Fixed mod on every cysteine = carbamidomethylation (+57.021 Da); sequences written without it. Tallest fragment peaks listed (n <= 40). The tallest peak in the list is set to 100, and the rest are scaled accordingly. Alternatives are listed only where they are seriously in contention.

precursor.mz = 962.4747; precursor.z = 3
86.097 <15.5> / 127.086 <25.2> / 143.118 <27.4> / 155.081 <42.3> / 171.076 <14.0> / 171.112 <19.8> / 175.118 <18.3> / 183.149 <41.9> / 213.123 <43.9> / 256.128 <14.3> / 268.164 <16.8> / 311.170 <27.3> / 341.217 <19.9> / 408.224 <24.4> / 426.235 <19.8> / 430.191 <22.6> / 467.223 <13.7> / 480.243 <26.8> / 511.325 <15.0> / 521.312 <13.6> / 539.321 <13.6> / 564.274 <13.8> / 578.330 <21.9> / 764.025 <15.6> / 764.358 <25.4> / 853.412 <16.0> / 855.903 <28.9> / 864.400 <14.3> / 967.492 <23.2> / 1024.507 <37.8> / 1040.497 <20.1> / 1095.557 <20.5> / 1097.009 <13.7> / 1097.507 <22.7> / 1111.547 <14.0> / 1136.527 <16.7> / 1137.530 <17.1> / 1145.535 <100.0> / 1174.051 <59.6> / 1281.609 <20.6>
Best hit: none found

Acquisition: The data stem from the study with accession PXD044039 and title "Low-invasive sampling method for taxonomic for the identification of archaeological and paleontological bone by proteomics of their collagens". Sample conditions: material: bone. The protease here was trypsin. Instrument for these spectra: Q Exactive Plus.